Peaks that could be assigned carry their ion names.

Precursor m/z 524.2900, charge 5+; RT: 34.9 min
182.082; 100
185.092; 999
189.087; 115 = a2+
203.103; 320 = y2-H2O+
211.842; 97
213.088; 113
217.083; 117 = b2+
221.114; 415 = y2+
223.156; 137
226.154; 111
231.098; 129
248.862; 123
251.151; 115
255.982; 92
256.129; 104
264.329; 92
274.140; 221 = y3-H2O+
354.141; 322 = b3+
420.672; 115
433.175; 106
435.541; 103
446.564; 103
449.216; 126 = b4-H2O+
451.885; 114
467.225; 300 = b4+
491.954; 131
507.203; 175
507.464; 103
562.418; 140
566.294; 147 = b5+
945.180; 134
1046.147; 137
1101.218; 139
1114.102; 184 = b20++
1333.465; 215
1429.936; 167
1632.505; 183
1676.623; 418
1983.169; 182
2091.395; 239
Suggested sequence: TDHLVKTHTRVSVQRTQAPAVATT
Estimated probability: 0.90
Mods: none | Monoisotopic mass: 2616.4096 Da | Intensity explained: 31% | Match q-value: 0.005

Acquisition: The origin of the sample is Homo sapiens. Recorded for this sample: material: leukemic blasts; clinical group: acute myeloid leukemia; extract: MHC class I peptides. There was no protease digestion in this experiment. The instrument used was Q Exactive HF.